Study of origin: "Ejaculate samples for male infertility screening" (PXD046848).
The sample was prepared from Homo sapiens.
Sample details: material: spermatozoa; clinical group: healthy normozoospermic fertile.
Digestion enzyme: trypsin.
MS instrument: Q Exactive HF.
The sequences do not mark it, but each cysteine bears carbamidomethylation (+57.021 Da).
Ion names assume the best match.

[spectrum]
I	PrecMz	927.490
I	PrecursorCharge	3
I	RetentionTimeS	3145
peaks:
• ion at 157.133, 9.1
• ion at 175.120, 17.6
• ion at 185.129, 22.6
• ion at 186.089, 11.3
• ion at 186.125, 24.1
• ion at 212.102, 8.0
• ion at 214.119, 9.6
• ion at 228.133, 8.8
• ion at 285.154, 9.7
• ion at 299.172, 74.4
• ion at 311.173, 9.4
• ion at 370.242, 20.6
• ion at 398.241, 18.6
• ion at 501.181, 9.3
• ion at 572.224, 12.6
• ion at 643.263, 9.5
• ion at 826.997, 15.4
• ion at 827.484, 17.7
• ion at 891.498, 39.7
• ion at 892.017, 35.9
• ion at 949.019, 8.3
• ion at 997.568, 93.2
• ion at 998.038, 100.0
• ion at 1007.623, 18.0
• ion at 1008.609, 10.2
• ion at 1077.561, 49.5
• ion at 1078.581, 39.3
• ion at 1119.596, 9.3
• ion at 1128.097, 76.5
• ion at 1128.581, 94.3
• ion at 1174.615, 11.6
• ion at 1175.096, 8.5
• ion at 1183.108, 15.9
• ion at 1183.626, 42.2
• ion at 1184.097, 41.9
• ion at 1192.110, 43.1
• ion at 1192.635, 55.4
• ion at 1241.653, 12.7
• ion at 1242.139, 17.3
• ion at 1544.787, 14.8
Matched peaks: 175.12 [y1 +R], 1007.62 [y9], 827.00 [y15²⁺], 891.50 [y16²⁺ +E], 949.02 [y17²⁺ +D], 997.57 [y18²⁺ +P], 1077.56 [y19²⁺ +C], 1128.10 [y20²⁺ +T], 1192.11 [y21²⁺ +Q], 1241.65 [y22²⁺ +V], 185.13 [b2 +IA], 299.17 [b3 +N], 398.24 [b4 +V], 186.13 [y3-H2O²⁺], 1119.60 [y20-NH3²⁺], 1183.11 [y21-H2O²⁺], 1183.63 [y21-NH3²⁺], 157.13 [a2], 186.09 [int(AN)], 214.12 [int(NV)], 228.13 [int(VQ)], 285.15 [int(ANV)]
Best hit: IANVQTCPDESTSTLRPPTILPTLR
Reliability: high
Runners-up: n/a
Calculated monoisotopic mass: 2779.4538 Da | Backbone bonds with an ion: 11 of 24 | Protein match: Tektin-5 (TEKT5, Q96M29) | Neutral mass: 2779.448 Da | Order not fixed by the main ion series: I1-A2, S11-R16, P17-L24